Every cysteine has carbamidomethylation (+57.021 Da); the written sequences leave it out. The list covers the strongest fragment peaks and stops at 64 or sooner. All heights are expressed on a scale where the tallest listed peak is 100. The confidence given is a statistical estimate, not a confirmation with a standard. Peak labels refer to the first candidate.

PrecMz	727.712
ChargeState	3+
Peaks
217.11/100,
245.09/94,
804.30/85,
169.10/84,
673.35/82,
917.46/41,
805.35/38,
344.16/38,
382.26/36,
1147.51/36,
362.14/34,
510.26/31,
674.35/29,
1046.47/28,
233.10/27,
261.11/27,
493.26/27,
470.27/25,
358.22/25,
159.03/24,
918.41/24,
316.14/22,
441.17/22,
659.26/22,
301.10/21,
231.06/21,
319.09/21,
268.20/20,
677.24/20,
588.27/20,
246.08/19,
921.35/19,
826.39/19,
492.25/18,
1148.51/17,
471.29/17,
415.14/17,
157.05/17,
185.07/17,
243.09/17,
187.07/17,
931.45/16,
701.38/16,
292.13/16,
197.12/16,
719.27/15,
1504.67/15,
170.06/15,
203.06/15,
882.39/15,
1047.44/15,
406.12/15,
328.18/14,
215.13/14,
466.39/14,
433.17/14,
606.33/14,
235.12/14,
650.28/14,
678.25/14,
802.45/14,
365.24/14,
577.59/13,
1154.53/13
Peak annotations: 268.20 y_2; 382.26 y_3; 510.26 y_4; 673.35 y_5; 804.30 y_6; 917.46 y_7; 1046.47 y_8; 1147.51 y_9; 1504.67 y_12; 245.09 b_2; 316.14 b_3; 677.24 b_6; 921.35 b_8; 365.24 y_3-NH3; 492.25 y_4-H2O; 493.26 y_4-NH3; 659.26 b_6-H2O; 217.11 a_2; 674.35 y_5+i; 805.35 y_6+i; 918.41 y_7+i; 1047.44 y_8+i; 1148.51 y_9+i
Leading candidate: LMAPYTPFLTELMYQNLK(+8.01) (99%)
Modifications: a heavy SILAC label on K18
Bond coverage: 12 of 17
Protein match: Isoleucine--tRNA ligase, cytoplasmic (IARS1, P41252)
Taxon: Homo sapiens
Observed mass: 2180.114 Da

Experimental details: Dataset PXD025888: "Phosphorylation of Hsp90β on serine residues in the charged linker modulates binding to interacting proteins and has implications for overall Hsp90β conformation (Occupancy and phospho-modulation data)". organism=Homo sapiens. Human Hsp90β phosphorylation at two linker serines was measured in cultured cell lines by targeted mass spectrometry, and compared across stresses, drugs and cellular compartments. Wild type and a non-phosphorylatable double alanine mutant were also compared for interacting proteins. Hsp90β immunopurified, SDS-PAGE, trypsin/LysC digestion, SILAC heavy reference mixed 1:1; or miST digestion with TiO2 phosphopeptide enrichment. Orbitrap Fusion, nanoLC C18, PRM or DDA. Spectrometer: Orbitrap Fusion. Fragment masses are of low resolution, good to about 0.5 m/z.